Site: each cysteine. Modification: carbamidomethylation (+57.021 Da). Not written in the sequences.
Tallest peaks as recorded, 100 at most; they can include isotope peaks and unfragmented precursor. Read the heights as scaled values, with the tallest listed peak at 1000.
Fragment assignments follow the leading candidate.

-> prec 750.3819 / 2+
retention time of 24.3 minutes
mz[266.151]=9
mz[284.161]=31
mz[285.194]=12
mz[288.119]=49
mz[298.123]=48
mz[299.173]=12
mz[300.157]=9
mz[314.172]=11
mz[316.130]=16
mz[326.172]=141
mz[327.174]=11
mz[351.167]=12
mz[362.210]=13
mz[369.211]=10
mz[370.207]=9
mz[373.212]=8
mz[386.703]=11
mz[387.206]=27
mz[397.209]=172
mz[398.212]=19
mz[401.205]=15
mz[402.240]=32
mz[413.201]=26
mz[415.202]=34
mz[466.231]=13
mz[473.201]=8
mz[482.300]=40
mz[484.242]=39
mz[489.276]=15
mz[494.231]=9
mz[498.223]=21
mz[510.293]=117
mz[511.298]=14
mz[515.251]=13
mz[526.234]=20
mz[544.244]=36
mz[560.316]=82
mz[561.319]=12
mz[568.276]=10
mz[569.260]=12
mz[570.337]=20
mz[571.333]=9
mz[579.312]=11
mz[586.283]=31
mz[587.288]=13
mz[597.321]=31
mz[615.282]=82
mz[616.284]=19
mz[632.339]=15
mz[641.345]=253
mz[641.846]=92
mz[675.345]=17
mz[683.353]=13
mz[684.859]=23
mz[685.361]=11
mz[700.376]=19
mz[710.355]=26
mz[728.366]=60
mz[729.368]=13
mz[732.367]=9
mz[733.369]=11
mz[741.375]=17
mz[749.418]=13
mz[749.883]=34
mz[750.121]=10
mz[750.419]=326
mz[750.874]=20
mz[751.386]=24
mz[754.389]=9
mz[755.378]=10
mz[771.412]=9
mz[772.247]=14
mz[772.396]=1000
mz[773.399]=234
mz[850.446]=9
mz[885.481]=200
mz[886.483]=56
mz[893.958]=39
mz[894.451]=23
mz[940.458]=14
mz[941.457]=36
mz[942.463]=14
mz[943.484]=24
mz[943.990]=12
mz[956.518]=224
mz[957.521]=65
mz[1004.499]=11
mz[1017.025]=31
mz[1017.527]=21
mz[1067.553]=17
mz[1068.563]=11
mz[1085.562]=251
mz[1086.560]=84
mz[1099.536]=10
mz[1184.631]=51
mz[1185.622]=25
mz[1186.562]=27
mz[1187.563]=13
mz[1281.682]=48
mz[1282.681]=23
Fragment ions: 489.276 y5 | 560.316 y6 | 675.345 y7 | 772.396 y8 | 386.703 y8^2+ | 885.481 y9 | 956.518 y10 | 1085.562 y11 | 1184.631 y12 | 1281.682 y13 | 641.345 y13^2+ | 684.859 y14^2+ | 316.130 b3 | 415.202 b4 | 544.244 b5 | 615.282 b6 | 728.366 b7 | 754.389 y8-18 | 1067.553 y11-18 | 632.339 y13-18^2+ | 298.123 b3-18 | 526.234 b5-18 | 710.355 b7-18 | 387.206 a4 | 587.288 a6 | 700.376 a7 | 741.375 parent-18^2+ | 266.151 int. SPV-18 | 284.161 int. SPV | 300.157 int. VEA | 314.172 int. EAL | 326.172 int. PVE | 397.209 int. PVEA | 413.201 int. SPVE | 510.293 int. PVEAL | 327.174 int. PVE isotope | 398.212 int. PVEA isotope | 511.298 int. PVEAL isotope | 561.319 y6 isotope | 616.284 b6 isotope | 641.846 y13^2+ isotope | 685.361 y14^2+ isotope | 729.368 b7 isotope | 773.399 y8 isotope | 886.483 y9 isotope | 957.521 y10 isotope | 1068.563 y11-18 isotope | 1086.560 y11 isotope | 1282.681 y13 isotope
Sequences that fit:
#1 MSPVEALPDASGAVR | 99%
PTMs: none
Formula: C63H106N18O22S
Error: +2.8 ppm
Share of listed intensity explained: 75%
Protein: FAD-binding FR-type domain-containing protein (MXAN_5336, Q1D1I7)
Location: 758-772
Precursor neutral mass: 1498.749 Da
Order not fixed by the main ion series: S11-R15

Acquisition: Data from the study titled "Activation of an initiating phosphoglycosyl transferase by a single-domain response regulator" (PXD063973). Source species: Myxococcus xanthus DK 1622. Conditions of this sample: strain: DK1622 background; material: cells. Peptides were generated by digestion with trypsin. Mass spectrometer Orbitrap Exploris 480, fragmentation HCD.